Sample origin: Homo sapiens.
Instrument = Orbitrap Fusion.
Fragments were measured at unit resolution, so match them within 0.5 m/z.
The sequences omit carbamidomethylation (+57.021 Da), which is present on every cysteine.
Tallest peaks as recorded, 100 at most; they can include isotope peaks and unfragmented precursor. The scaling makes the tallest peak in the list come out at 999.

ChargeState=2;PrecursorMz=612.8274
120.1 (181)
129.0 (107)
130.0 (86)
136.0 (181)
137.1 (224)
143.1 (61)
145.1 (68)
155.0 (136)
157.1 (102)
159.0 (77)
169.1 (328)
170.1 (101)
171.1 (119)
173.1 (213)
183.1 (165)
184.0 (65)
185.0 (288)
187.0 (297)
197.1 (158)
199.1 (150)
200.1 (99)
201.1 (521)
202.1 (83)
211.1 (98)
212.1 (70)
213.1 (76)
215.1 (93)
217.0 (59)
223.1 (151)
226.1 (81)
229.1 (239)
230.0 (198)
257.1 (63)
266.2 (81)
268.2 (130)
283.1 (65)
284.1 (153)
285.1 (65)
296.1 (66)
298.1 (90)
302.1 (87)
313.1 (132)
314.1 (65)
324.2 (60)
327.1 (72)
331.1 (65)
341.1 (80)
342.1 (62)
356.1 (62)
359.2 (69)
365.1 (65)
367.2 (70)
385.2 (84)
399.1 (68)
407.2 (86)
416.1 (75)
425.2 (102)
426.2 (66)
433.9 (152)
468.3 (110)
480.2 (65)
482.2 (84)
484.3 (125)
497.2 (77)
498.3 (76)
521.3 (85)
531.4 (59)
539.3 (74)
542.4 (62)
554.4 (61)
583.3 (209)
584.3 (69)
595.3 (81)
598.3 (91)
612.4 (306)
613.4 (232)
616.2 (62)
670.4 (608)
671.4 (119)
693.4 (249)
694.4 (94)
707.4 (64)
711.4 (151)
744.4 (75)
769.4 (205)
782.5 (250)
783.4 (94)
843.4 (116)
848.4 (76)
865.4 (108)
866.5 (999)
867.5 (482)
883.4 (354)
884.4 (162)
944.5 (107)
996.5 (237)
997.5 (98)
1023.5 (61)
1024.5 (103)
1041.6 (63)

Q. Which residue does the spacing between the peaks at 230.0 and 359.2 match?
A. That is a gap of 129.2, so it matches glutamate (E) (residue mass 129.0).

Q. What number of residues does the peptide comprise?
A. Its length is 12 residues.

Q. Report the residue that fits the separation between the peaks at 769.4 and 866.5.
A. With a residue mass of 97.1, proline (P) matches the gap of 97.1.

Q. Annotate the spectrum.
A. 185.0 y1 +R(+10.01), 284.1 y2 +V, 385.2 y3 +T, 484.3 y4 +V, 583.3 y5 +V, 670.4 y6 +S, 769.4 y7 +V, 866.5 y8 +P, 433.9 y8++, 173.1 b2 +GD, 230.0 b3 +G, 359.2 b4 +E, 266.2 y2-H2O, 367.2 y3-H2O, 848.4 y8-H2O, 155.0 b2-H2O, 341.1 b4-H2O, 145.1 a2, 331.1 a4, 671.4 y6 13C, 867.5 y8 13C

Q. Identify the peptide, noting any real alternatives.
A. GDGEPVSVVTVR(+10.01)
Conf.: firm